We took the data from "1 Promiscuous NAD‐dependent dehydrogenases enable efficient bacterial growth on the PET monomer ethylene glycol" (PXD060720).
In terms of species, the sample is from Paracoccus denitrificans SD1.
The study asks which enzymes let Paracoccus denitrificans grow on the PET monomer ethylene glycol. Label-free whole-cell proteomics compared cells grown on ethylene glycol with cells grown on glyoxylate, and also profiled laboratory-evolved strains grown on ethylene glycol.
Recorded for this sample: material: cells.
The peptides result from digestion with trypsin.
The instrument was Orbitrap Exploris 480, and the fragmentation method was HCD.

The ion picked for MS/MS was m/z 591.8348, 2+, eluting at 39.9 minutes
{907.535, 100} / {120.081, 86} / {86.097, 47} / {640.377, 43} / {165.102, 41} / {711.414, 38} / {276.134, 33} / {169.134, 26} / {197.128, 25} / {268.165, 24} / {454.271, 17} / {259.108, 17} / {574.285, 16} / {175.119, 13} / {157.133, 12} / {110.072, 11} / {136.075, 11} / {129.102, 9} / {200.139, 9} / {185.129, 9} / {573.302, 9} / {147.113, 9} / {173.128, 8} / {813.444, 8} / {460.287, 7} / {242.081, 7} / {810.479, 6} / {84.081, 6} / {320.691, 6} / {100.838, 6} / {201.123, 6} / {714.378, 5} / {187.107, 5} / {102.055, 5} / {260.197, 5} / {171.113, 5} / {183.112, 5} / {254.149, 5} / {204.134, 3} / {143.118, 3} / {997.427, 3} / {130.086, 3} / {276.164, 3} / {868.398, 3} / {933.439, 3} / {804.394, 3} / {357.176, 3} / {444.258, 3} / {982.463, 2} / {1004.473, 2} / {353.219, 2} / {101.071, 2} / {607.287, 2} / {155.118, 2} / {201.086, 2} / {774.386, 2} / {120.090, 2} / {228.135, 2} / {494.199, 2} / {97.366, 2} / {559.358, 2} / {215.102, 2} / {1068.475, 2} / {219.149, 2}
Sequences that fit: {"FQPVAPVAPTR": 0.99}
PTMs: none; Formula: C55H87N15O14; Monoisotopic mass: 1181.6557 Da; Mass error: -0.5 ppm; Share of listed intensity explained: 59%; Cleavages seen: 7 of 10; Precursor neutral mass: 1181.655 Da
Annotation:
| m/z | ion |
|---|---|
| 175.119 | y1 |
| 276.164 | y2 |
| 444.258 | y4 |
| 640.377 | y6 |
| 320.691 | y6^2+ |
| 711.414 | y7 |
| 810.479 | y8 |
| 907.535 | y9 |
| 454.271 | y9^2+ |
| 276.134 | b2 |
| 259.108 | b2-NH3 |
| 143.118 | internal VA-CO |
| 169.134 | internal PV-CO |
| 171.113 | internal VA |
| 197.128 | internal PV |
| 268.165 | internal PVA |
| 101.071 | immonium Q |
| 120.081 | immonium F |